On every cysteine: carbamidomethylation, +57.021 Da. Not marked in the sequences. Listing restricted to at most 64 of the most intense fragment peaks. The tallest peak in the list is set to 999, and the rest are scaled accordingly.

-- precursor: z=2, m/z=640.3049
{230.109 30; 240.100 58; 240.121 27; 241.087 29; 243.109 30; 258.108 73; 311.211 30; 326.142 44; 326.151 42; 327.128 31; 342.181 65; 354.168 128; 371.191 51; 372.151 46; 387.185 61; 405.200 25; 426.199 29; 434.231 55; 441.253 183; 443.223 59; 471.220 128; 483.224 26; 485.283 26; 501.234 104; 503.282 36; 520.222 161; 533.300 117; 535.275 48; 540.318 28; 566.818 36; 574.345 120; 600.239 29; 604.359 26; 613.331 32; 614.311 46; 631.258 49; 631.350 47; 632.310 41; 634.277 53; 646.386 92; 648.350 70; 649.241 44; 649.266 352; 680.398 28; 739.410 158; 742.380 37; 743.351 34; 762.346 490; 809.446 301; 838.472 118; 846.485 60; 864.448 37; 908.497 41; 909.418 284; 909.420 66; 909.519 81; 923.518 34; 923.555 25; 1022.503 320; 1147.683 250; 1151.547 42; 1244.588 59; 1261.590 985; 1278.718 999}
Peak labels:
  230.109 a2
  240.100 b2-H2O
  258.108 b2
  354.168 b3-NH3
  371.191 b3
  387.185 y3-H2O
  405.200 y3
  501.234 b4-NH3
  520.222 y4
  613.331 b5-H2O
  614.311 b5-NH3
  631.258 y5-H2O
  631.350 b5
  649.266 y5
  742.380 b6-H2O
  743.351 b6-NH3
  762.346 y6
  909.420 y7
  1022.503 y8
  1151.547 y9
Candidate: QELFLEDEEK (confidence 0.99)
Modifications: none; Theoretical neutral mass: 1278.5980 Da; Cleavages seen: 7 of 9; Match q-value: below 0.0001; Taxon: Saccharomyces cerevisiae; Residues the ladder does not order: E8-K10

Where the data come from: The material is from Saccharomyces cerevisiae. Sample conditions: strain: BY4741; material: isolated vacuoles; genotype: vps35 deletion; time: stationary phase. Enzyme: trypsin. Instrument used: timsTOF Pro.